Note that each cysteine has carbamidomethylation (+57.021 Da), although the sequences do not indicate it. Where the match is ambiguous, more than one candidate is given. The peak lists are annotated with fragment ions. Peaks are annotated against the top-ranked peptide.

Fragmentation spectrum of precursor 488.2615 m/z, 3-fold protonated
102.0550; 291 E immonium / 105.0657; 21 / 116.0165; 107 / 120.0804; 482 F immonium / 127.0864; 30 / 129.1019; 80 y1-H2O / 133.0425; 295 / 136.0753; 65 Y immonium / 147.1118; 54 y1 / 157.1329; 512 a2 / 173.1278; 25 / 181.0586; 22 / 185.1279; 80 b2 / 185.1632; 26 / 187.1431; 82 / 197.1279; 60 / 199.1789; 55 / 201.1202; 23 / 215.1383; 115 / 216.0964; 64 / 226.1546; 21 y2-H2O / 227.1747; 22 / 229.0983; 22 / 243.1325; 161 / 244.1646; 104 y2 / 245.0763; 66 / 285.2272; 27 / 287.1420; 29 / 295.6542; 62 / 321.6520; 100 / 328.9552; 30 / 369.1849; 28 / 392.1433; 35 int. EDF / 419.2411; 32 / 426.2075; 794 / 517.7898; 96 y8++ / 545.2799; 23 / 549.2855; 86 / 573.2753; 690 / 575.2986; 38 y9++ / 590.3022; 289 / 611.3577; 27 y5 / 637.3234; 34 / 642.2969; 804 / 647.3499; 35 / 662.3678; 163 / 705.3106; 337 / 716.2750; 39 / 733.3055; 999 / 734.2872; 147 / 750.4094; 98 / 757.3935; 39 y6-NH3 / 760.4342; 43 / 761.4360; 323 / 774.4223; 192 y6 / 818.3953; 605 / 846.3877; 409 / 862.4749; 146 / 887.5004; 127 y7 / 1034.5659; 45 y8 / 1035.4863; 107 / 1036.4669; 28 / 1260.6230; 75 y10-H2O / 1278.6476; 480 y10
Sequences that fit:
- ALEDFLYRPNPK | 0.99
PTMs: none | Elemental formula: C68H103N17O19 | Calculated monoisotopic mass: 1461.7616 Da | Error: +0.7 ppm | Intensity explained: 27% | Backbone bonds with an ion: 8 of 11 | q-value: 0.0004 | From protein: UBC core domain-containing protein (GSPATT00037246001, A0CCE4) | Protein positions: 123-134 | Taxon: Paramecium tetraurelia | Residues whose order the peaks leave open: A1-L2, R8-N10

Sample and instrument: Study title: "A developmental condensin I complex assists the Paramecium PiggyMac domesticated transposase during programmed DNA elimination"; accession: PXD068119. organism=Paramecium tetraurelia. Protease: trypsin. The instrument used was timsTOF Pro 2.